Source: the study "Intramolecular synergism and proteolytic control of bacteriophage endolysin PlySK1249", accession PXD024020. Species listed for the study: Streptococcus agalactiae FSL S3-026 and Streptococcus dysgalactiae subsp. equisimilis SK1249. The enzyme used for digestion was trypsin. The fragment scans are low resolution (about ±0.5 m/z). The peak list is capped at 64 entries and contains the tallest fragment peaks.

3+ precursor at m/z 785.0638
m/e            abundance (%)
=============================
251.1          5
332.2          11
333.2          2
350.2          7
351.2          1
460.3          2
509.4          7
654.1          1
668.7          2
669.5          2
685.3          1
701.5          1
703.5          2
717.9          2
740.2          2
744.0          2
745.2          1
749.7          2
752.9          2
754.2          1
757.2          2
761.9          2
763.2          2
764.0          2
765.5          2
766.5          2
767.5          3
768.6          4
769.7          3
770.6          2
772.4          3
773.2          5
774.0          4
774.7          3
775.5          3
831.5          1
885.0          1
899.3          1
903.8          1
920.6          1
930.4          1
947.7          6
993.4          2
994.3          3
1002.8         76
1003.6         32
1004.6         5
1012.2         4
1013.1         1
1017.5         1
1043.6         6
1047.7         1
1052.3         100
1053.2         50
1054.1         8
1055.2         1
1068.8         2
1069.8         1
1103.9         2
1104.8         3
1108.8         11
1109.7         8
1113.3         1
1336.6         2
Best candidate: HIVPANSSIQSSDSVQKDELAK - 90%
Modified residues: none
Precursor error: -9.6 ppm
Explained intensity: 55%
Backbone bonds with an ion: 8 of 21
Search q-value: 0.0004
Organism: Streptococcus agalactiae
Neutral mass: 2352.170 Da
Residues whose order the peaks leave open: P4-S8, I9-D13, S14-D18, A21-K22
Assigned peaks: 251.1: b2 | 332.2: b3-H2O | 350.2: b3 | 351.2: b3+i | 509.4: y9²⁺ | 752.9: b15-H2O²⁺ | 765.5: y14-H2O²⁺ | 774.7: y14²⁺ | 947.7: b18²⁺ | 1002.8: y19²⁺ | 1012.2: b19²⁺ | 1052.3: y20²⁺ | 1068.8: b20²⁺ | 1108.8: y21²⁺